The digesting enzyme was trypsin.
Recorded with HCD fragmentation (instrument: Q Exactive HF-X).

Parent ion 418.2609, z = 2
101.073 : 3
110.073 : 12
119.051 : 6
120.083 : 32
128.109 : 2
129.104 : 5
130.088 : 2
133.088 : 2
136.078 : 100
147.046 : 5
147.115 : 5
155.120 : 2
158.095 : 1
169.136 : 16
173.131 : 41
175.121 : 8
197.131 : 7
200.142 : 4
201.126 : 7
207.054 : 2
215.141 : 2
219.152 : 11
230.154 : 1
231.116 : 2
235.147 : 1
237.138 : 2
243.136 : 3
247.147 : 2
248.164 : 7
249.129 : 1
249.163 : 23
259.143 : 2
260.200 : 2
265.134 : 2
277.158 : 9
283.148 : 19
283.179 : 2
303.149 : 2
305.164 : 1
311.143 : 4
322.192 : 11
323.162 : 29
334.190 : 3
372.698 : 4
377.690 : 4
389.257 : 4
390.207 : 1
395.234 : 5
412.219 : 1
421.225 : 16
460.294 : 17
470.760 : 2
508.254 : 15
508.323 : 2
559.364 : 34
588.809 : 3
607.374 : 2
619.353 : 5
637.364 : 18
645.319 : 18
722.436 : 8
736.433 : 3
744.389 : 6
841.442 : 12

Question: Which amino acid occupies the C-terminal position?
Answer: Arginine, i.e. R.

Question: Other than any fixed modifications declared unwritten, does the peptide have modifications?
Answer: No, none.

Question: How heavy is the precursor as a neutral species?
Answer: The expression (m/z − 1.00728) × 2 evaluates to 834.507 Da.

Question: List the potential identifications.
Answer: LYVALTR
Match confidence: strong, 95%
Also possible: nothing close

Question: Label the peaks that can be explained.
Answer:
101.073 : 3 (unknown)
110.073 : 12 (unknown)
119.051 : 6 (unknown)
120.083 : 32 (unknown)
128.109 : 2 (unknown)
129.104 : 5 (unknown)
130.088 : 2 (unknown)
133.088 : 2 (unknown)
136.078 : 100 (imm. Y)
147.046 : 5 (unknown)
147.115 : 5 (unknown)
155.120 : 2 (unknown)
158.095 : 1 (y1-NH3)
169.136 : 16 (unknown)
173.131 : 41 (unknown)
175.121 : 8 (y1)
197.131 : 7 (unknown)
200.142 : 4 (unknown)
201.126 : 7 (unknown)
207.054 : 2 (unknown)
215.141 : 2 (unknown)
219.152 : 11 (unknown)
230.154 : 1 (unknown)
231.116 : 2 (unknown)
235.147 : 1 (unknown)
237.138 : 2 (unknown)
243.136 : 3 (unknown)
247.147 : 2 (unknown)
248.164 : 7 (unknown)
249.129 : 1 (unknown)
249.163 : 23 (a2)
259.143 : 2 (unknown)
260.200 : 2 (unknown)
265.134 : 2 (unknown)
277.158 : 9 (b2)
283.148 : 19 (unknown)
283.179 : 2 (unknown)
303.149 : 2 (unknown)
305.164 : 1 (unknown)
311.143 : 4 (unknown)
322.192 : 11 (unknown)
323.162 : 29 (unknown)
334.190 : 3 (unknown)
372.698 : 4 (unknown)
377.690 : 4 (unknown)
389.257 : 4 (y3)
390.207 : 1 (unknown)
395.234 : 5 (unknown)
412.219 : 1 (unknown)
421.225 : 16 (unknown)
460.294 : 17 (y4)
470.760 : 2 (unknown)
508.254 : 15 (unknown)
508.323 : 2 (unknown)
559.364 : 34 (y5)
588.809 : 3 (unknown)
607.374 : 2 (unknown)
619.353 : 5 (unknown)
637.364 : 18 (unknown)
645.319 : 18 (unknown)
722.436 : 8 (y6)
736.433 : 3 (unknown)
744.389 : 6 (unknown)
841.442 : 12 (unknown)
Likely co-fragmented peptide: TVELFTK (2+, m/z 419.24): y1 147.115, b2 201.126, y2 248.164, y3 395.234, y4 508.323, y5 637.364, y6 736.433